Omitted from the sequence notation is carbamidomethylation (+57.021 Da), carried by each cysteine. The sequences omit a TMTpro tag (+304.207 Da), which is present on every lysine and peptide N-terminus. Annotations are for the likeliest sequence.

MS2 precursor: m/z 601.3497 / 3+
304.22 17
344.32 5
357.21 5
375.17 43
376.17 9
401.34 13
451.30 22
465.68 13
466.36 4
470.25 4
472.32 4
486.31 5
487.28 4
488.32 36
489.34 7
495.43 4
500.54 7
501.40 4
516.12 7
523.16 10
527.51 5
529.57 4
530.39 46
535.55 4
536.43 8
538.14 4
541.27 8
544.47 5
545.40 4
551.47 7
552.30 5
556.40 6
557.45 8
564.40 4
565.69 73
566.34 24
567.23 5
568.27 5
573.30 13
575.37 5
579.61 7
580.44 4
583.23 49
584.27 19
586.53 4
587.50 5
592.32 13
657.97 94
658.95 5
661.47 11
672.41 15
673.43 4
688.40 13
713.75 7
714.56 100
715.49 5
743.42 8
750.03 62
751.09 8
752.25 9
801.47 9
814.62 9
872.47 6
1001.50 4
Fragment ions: y2 = 304.22, y3-H2O = 357.21, y3 = 375.17, y3+i = 376.17, y4-H2O = 470.25, b2-H2O = 486.31, y4 = 488.32, y4+i = 489.34, b7^2 = 530.39, b8^2 = 565.69, b3 = 575.37, b9-H2O^2 = 592.32, b10^2 = 657.97, y6 = 672.41, y6+i = 673.43, b4 = 688.40, b11^2 = 714.56, y7 = 743.42, b12^2 = 750.03, b5 = 801.47, b13^2 = 814.62, y8 = 872.47, y9 = 1001.50
Best match: QAALLEEAALLAER
How sure: almost certain, 99%
Molecular formula: C73[13C]7H137N19[15N]2O25
Calculated mass: 1801.0270 Da
Error: +0.1 ppm
Intensity explained: 63%
Backbone bonds with an ion: 10 of 13
Protein: Spectrin beta chain, non-erythrocytic 4 (SPTBN4, Q9H254)
Protein positions: 1038-1051
Protein's organism: Homo sapiens
Stretches of unproven order: Q1-A3, A9-L10

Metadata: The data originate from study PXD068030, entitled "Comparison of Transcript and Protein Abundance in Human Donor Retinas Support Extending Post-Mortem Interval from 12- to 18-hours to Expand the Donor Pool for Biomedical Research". Sampled organism(s): Homo sapiens. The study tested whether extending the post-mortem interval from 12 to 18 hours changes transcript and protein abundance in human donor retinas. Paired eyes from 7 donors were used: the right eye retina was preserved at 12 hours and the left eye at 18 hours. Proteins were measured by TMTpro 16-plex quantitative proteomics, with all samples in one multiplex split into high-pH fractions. Experimental condition: material: retina (macular punch inferior to fovea); mixed in multiplex: post-mortem interval 12 h and 18 h, 7 donors; fraction: high pH fraction 21% acetonitrile. The proteins were cleaved with trypsin. Run on Orbitrap Eclipse, fragmented with CID. Fragments were measured at unit resolution, so match them within 0.5 m/z.